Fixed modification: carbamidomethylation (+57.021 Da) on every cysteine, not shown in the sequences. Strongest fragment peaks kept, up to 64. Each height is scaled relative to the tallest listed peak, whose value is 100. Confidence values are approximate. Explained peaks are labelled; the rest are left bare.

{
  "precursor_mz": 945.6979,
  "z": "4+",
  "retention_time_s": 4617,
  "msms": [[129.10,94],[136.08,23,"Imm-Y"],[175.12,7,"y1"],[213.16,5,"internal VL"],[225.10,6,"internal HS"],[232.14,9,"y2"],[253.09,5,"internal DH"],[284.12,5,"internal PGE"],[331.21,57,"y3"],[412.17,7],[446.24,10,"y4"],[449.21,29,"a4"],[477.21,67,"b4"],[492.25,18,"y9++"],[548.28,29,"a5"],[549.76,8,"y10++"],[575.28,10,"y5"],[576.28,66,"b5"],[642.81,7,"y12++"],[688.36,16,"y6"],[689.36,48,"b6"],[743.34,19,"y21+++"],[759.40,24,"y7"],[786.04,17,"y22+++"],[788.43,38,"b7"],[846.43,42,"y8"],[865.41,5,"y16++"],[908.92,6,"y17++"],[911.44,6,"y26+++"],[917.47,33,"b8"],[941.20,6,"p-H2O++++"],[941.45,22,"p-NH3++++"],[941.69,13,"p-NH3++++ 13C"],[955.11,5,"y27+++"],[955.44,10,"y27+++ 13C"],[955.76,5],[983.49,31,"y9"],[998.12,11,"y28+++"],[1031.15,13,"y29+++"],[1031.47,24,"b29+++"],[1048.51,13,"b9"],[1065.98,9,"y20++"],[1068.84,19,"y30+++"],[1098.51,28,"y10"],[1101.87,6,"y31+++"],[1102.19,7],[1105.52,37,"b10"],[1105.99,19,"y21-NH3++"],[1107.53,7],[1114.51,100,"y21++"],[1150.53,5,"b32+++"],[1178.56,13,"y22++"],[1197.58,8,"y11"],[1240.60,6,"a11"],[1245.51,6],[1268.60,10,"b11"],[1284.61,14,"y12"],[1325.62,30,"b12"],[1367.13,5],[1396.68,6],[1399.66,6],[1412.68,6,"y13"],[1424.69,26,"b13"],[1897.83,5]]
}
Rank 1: [-17.0265]-QLDHVLVEMGYGVKPGEQSSTEQSVDHSALEDVGR (prob. 99%)
Mods: cyclisation to pyroglutamate on the N-terminus
Monoisotopic mass: 3778.7744 Da
Mass error: -3.2 ppm
Matched intensity: 88%
Measured neutral mass: 3778.762 Da
Residues whose order the peaks leave open: Q1-H4, G16-Q18, S20-E22

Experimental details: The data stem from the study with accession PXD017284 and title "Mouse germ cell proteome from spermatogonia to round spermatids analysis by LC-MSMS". Derived from Mus musculus. Recorded for this sample: material: male germ cells; time: round spermatids; fraction: fraction 1. Enzyme used for proteolysis: trypsin. Setup: Q Exactive HF, HCD.